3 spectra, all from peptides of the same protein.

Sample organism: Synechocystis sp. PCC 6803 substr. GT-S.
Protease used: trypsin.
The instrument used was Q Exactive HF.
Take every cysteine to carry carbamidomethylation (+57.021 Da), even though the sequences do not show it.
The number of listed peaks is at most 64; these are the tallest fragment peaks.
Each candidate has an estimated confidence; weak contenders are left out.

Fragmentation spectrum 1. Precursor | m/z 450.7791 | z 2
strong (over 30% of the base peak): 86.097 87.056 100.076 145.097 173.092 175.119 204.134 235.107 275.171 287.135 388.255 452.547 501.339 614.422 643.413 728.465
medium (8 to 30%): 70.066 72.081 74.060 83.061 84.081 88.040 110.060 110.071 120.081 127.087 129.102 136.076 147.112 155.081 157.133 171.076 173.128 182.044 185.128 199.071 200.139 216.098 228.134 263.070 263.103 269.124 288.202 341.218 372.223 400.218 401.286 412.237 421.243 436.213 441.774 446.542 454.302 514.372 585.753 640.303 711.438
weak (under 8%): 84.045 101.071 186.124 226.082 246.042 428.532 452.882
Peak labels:
- Imm-T, 74.06
- Imm-K-NH3, 84.08
- Imm-L/I, 86.10
- Imm-N, 87.06
- y1-H2O, 129.10
- a2, 145.10
- y1, 147.11
- b2-H2O, 155.08
- internal LA-CO, 157.13
- b2, 173.09
- internal LA, 185.13
- y2-H2O, 186.12
- internal NI-CO, 200.14
- y2, 204.13
- internal TN, 216.10
- internal NI, 228.13
- b3-H2O, 269.12
- y3, 275.17
- b3, 287.14
- internal NIL, 341.22
- a4, 372.22
- y4, 388.26
- b4, 400.22
- prec-H2O 2+, 441.77
- internal NILL, 454.30
- y5, 501.34
- y6, 614.42
- y7-NH3, 711.44
- y7, 728.47
Proposed peptide: ATNILLAGK
Confidence: confident
Lower-ranked matches: -

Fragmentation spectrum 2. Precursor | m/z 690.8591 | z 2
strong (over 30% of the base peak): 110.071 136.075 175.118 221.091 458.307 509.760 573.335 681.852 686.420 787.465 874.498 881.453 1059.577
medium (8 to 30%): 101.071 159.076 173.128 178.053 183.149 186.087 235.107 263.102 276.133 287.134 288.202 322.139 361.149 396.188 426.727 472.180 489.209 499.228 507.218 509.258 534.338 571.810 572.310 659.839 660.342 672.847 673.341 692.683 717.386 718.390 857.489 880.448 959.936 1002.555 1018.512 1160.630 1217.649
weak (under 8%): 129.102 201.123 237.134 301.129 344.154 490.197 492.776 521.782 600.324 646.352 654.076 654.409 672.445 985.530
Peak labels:
- Imm-Q, 101.07
- Imm-Y, 136.08
- internal GT, 159.08
- y1, 175.12
- internal GQ, 186.09
- b2, 221.09
- internal TGQ, 287.13
- y2, 288.20
- b3, 322.14
- internal GTGQ, 344.15
- b4-H2O, 361.15
- y4, 458.31
- b5-H2O, 489.21
- b5-NH3, 490.20
- y9-H2O 2+, 492.78
- b5, 507.22
- y10-NH3 2+, 521.78
- y11-H2O 2+, 571.81
- y11-H2O 2+ isotope, 572.31
- y5, 573.34
- y12-H2O 2+, 600.32
- prec-H2O 2+, 681.85
- y6, 686.42
- y7, 787.47
- y8, 874.50
- y9-NH3, 985.53
- y9, 1002.56
- y10, 1059.58
- y11, 1160.63
- y12, 1217.65
Proposed peptide: YGTGQSTLDGIIR
Confidence: confident
Lower-ranked matches: -

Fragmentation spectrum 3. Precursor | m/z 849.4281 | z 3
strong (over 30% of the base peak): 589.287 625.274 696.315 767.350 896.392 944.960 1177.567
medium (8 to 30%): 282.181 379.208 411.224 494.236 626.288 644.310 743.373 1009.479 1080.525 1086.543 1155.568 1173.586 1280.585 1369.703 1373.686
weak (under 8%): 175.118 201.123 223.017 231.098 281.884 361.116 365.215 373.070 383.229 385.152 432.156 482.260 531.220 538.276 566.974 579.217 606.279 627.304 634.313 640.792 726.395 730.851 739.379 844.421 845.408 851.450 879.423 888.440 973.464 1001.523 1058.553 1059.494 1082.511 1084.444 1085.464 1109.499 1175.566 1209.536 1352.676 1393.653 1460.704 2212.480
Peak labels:
- y1, 175.12
- internal VT, 201.12
- internal TE, 231.10
- internal PAI, 282.18
- internal PVPA, 365.22
- y3, 379.21
- internal PAIE, 411.22
- b5, 432.16
- internal PAIEA, 482.26
- y4, 494.24
- b6, 531.22
- y11 2+, 589.29
- y5, 625.27
- b7-H2O, 626.29
- b7, 644.31
- y6, 696.32
- y14 2+, 730.85
- b8, 743.37
- y7, 767.35
- b9, 844.42
- y8, 896.39
- b10, 973.46
- y9, 1009.48
- a11, 1058.55
- y10, 1080.53
- b11, 1086.54
- b12-H2O, 1155.57
- b12, 1173.59
- y11, 1177.57
- b14, 1369.70
- y13, 1373.69
- y14, 1460.70
Proposed peptide: GMGADVIVTEISPVPAIEAAMDGFR
Confidence: confident
Lower-ranked matches: -

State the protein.
Adenosylhomocysteinase (ahcY, P74008).

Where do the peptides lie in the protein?
YGTGQSTLDGIIR (194-206), ATNILLAGK (207-215), GMGADVIVTEISPVPAIEAAMDGFR (235-259).

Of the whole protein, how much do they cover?
The peptides include 47 of the 425 residues of the protein (11%).